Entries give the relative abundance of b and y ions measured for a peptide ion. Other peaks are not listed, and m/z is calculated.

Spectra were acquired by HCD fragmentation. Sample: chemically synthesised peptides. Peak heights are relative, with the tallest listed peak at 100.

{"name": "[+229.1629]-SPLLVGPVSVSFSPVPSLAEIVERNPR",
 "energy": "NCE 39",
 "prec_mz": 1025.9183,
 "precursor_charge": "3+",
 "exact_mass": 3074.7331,
 "mz_values": [175.119, 271.662, 272.172, 317.202, 386.215, 442.259, 527.339, 542.316, 640.423, 690.883, 739.492, 770.427, 788.944, 796.513, 832.460, 883.511, 905.994, 949.510, 992.634, 1012.553, 1042.560, 1079.666, 1140.621, 1169.132, 1178.735, 1218.666, 1265.767, 1275.208, 1283.707, 1380.276, 1380.759, 1576.881, 1898.013],
 "intensity_values": [24, 10, 22, 53, 9, 6, 53, 17, 100, 30, 83, 5, 14, 74, 11, 8, 6, 7, 12, 6, 10, 15, 10, 29, 8, 15, 8, 7, 5, 16, 54, 13, 7],
 "assignment": ["y1+", "y4++", "y2+", "b1+", "y3+", "y7++", "b3+", "y4+", "b4+", "y12++", "b5+", "y6+", "y14++", "b6+", "y15++", "y7+", "y16++", "y17++", "b8+", "y8+", "y19++", "b9+", "y21++", "y22++", "b10+", "y23++", "b11+", "y24++", "y11+", "y26++", "y12+", "y14+", "y17+"]}

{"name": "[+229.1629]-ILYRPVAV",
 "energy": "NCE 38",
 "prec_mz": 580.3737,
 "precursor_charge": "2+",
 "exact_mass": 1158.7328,
 "mz_values": [118.086, 189.123, 343.254, 385.245, 388.255, 436.781, 456.338, 486.316, 521.834, 541.346, 619.402, 704.409, 775.503, 817.493],
 "intensity_values": [10, 27, 81, 33, 87, 7, 100, 27, 21, 9, 43, 27, 10, 88],
 "assignment": ["y1+", "y2+", "b1+", "y4+", "b4++", "b5++", "b2+", "b6++", "b7++", "y5+", "b3+", "y6+", "b4+", "y7+"]}

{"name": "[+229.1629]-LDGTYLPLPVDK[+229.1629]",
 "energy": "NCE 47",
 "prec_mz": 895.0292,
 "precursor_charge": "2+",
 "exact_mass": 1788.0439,
 "mz_values": [343.254, 376.276, 458.281, 491.303, 515.303, 587.358, 590.371, 616.350, 687.424, 779.414, 800.508, 892.498, 897.561, 989.551],
 "intensity_values": [40, 100, 73, 24, 31, 2, 5, 62, 35, 37, 3, 14, 4, 1],
 "assignment": ["b1+", "y1+", "b2+", "y2+", "b3+", "y8++", "y3+", "b4+", "y4+", "b5+", "y5+", "b6+", "y6+", "b7+"]}

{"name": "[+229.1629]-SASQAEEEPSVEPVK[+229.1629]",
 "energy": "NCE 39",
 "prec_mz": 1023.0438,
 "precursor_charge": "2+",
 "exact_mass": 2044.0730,
 "mz_values": [317.202, 376.276, 388.239, 475.271, 475.344, 557.321, 572.397, 603.330, 674.367, 701.440, 800.508, 803.410, 887.540, 932.452, 984.593, 1061.495, 1113.635, 1158.548, 1242.678, 1245.580, 1344.648, 1371.720, 1442.758, 1473.691],
 "intensity_values": [23, 68, 22, 20, 5, 2, 100, 31, 19, 16, 4, 24, 3, 26, 25, 33, 3, 2, 3, 6, 4, 2, 2, 6],
 "assignment": ["b1+", "y1+", "b2+", "b3+", "y2+", "y8++", "y3+", "b4+", "b5+", "y4+", "y5+", "b6+", "y6+", "b7+", "y7+", "b8+", "y8+", "b9+", "y9+", "b10+", "b11+", "y10+", "y11+", "b12+"]}

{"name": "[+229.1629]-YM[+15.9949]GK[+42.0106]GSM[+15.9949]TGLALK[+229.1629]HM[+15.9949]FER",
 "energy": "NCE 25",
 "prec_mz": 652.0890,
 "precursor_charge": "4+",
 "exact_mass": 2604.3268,
 "mz_values": [175.119, 368.166, 384.202, 412.712, 456.228, 516.624, 540.269, 565.635, 594.646, 597.290, 603.337, 613.653, 638.855, 695.397, 723.908, 767.396, 774.432, 824.417, 847.950, 891.466, 911.449, 919.976],
 "intensity_values": [10, 7, 31, 29, 13, 13, 10, 15, 18, 12, 23, 9, 45, 31, 100, 50, 99, 31, 36, 15, 31, 37],
 "assignment": ["y1+", "y5++", "b4++", "b5++", "b6++", "y11+++", "b2+", "y12+++", "y13+++", "b3+", "y7++", "y14+++", "y8++", "y9++", "y10++", "b4+", "y11++", "b5+", "y12++", "y13++", "b6+", "y14++"]}

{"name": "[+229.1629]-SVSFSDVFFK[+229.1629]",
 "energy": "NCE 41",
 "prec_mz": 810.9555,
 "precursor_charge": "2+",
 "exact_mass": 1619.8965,
 "mz_values": [317.202, 376.276, 416.271, 503.303, 523.344, 650.371, 670.413, 737.403, 769.481, 852.430, 884.508, 951.498, 971.540, 1098.567, 1118.608, 1205.640, 1245.635, 1304.709],
 "intensity_values": [70, 59, 34, 39, 42, 14, 36, 9, 21, 100, 5, 21, 9, 10, 4, 5, 2, 2],
 "assignment": ["b1+", "y1+", "b2+", "b3+", "y2+", "b4+", "y3+", "b5+", "y4+", "b6+", "y5+", "b7+", "y6+", "b8+", "y7+", "y8+", "b9+", "y9+"]}

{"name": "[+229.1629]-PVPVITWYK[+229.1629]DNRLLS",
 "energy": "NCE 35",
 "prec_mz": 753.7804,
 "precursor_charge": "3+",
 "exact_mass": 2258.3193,
 "mz_values": [426.291, 488.319, 602.362, 619.359, 622.413, 712.398, 735.497, 762.922, 771.976, 829.490, 836.544, 886.511, 917.525, 967.059, 1074.647, 1237.710],
 "intensity_values": [81, 5, 100, 7, 35, 9, 17, 8, 12, 87, 15, 4, 87, 6, 5, 7],
 "assignment": ["b2+", "y4+", "y5+", "y8++", "b4+", "y9++", "b5+", "y10++", "b9++", "b10++", "b6+", "b11++", "y13++", "y14++", "y7+", "y8+"]}

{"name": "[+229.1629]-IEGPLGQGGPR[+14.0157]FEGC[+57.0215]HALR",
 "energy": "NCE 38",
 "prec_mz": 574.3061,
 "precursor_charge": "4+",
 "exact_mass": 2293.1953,
 "mz_values": [175.119, 248.653, 288.203, 343.254, 357.179, 359.240, 472.297, 495.235, 496.299, 519.256, 529.318, 626.371, 628.819, 657.330, 685.841, 713.351, 739.455, 749.870, 778.381, 796.477, 834.923, 842.394, 899.959, 989.462],
 "intensity_values": [9, 4, 3, 6, 2, 7, 10, 2, 5, 1, 100, 2, 2, 4, 24, 3, 6, 8, 31, 4, 6, 1, 1, 1],
 "assignment": ["y1+", "y4++", "y2+", "b1+", "y6++", "y3+", "b2+", "y8++", "y4+", "y14+++", "b3+", "b4+", "y10++", "y11++", "y12++", "y6+", "b5+", "y13++", "y14++", "b6+", "y15++", "y7+", "b15++", "y8+"]}

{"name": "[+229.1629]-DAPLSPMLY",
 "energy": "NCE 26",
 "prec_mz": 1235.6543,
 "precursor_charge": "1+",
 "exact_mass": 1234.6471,
 "mz_values": [345.197, 416.234, 513.287, 523.258, 610.291, 626.371, 713.403, 810.456, 820.427, 891.464, 941.496, 1054.580],
 "intensity_values": [10, 26, 5, 9, 3, 33, 100, 2, 21, 12, 30, 57],
 "assignment": ["b1+", "b2+", "b3+", "y4+", "y5+", "b4+", "b5+", "b6+", "y7+", "y8+", "b7+", "b8+"]}

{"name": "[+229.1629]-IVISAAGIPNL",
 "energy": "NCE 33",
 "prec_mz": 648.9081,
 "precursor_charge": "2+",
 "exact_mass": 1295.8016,
 "mz_values": [246.145, 343.198, 343.254, 442.323, 555.407, 642.439, 713.476, 784.513, 841.534, 954.619],
 "intensity_values": [16, 100, 5, 9, 10, 7, 10, 13, 78, 39],
 "assignment": ["y2+", "y3+", "b1+", "b2+", "b3+", "b4+", "b5+", "b6+", "b7+", "b8+"]}

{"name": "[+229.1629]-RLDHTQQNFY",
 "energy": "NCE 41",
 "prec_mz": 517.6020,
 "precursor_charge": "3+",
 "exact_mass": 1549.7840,
 "mz_values": [182.081, 193.639, 307.695, 329.150, 376.224, 386.271, 426.748, 490.777, 499.355, 554.807, 611.828, 614.382, 751.441, 852.489, 980.547],
 "intensity_values": [24, 2, 100, 7, 39, 9, 21, 76, 3, 39, 33, 64, 9, 5, 6],
 "assignment": ["y1+", "b1++", "b3++", "y2+", "b4++", "b1+", "b5++", "b6++", "b2+", "b7++", "b8++", "b3+", "b4+", "b5+", "b6+"]}

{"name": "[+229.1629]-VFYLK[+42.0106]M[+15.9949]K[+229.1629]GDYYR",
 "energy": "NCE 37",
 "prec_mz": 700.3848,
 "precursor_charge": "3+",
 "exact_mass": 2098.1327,
 "mz_values": [175.119, 329.239, 338.182, 461.784, 476.307, 501.246, 515.780, 616.273, 639.370, 673.294, 713.930, 752.454, 799.954, 812.424, 881.486, 885.958, 922.560, 963.018, 1030.552],
 "intensity_values": [55, 58, 7, 2, 29, 100, 11, 3, 31, 10, 2, 21, 10, 2, 2, 4, 10, 2, 2],
 "assignment": ["y1+", "b1+", "y2+", "b5++", "b2+", "y3+", "y6++", "y4+", "b3+", "y5+", "b7++", "b4+", "b9++", "y10++", "b10++", "y11++", "b5+", "b11++", "y6+"]}

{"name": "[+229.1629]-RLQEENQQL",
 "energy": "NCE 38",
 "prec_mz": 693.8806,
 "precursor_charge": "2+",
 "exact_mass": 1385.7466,
 "mz_values": [132.102, 260.160, 378.732, 386.271, 388.219, 443.253, 499.355, 500.275, 502.262, 564.304, 627.414, 628.333, 756.457, 885.499, 999.542, 1127.601, 1255.659],
 "intensity_values": [7, 10, 17, 15, 1, 34, 6, 58, 1, 100, 9, 67, 12, 16, 32, 21, 2],
 "assignment": ["y1+", "y2+", "b4++", "b1+", "y3+", "b5++", "b2+", "b6++", "y4+", "b7++", "b3+", "b8++", "b4+", "b5+", "b6+", "b7+", "b8+"]}